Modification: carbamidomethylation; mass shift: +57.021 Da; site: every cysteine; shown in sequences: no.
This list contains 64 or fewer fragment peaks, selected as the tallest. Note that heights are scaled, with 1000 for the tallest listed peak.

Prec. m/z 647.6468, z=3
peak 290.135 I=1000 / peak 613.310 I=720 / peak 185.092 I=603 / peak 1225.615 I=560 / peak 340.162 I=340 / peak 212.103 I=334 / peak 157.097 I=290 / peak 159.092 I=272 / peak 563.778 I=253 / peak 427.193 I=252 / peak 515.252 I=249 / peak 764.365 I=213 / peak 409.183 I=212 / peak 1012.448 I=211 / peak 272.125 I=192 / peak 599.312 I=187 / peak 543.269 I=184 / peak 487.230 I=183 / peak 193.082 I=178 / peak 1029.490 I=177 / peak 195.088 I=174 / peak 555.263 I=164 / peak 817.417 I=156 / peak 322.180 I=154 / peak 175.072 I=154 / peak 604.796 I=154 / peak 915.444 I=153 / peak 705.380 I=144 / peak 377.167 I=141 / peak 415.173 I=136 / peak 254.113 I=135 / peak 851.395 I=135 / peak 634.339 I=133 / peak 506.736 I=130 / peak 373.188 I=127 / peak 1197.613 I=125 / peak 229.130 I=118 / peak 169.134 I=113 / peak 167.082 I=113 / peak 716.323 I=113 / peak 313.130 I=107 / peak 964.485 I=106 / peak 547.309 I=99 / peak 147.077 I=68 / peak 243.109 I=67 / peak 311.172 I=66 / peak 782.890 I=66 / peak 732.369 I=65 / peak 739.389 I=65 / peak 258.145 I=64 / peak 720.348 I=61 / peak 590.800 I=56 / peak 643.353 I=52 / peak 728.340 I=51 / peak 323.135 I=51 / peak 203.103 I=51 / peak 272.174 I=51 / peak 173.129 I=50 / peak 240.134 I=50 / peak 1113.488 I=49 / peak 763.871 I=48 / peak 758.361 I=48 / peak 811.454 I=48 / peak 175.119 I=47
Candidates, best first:
#1 HGGYKPFQNPVPNQSPSS | 0.99
Modified residues: none | Error: +0.5 ppm | Cleavages seen: 10 of 17 | Species: Mus musculus | Neutral mass: 1939.919 Da | Order not fixed by the main ion series: H1-G2, G3-Y4, P6-Q8, P12-Q14
Peak identities: 157.097 internal-SP-CO | 167.082 internal-SP-H2O | 175.072 y2-H2O | 185.092 internal-SP | 193.082 y2 | 195.088 b2 | 212.103 internal-NP | 243.109 internal-QN | 272.125 y3-H2O | 290.135 y3 | 311.172 internal-NPV | 340.162 internal-QNP | 373.188 internal-PFQ | 377.167 y4 | 415.173 b4 | 427.193 internal-PNQS | 487.230 internal-PFQN | 506.736 b9-NH3²⁺ | 515.252 b9²⁺ | 543.269 b5 | 555.263 b10-NH3²⁺ | 563.778 b10²⁺ | 604.796 b11-NH3²⁺ | 613.310 b11²⁺ | 716.323 y7 | 782.890 b14²⁺ | 915.444 b8 | 1029.490 b9 | 1197.613 a11 | 1225.615 b11

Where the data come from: The analysis was done without digesting the sample with a protease. MS/MS acquired on Q Exactive.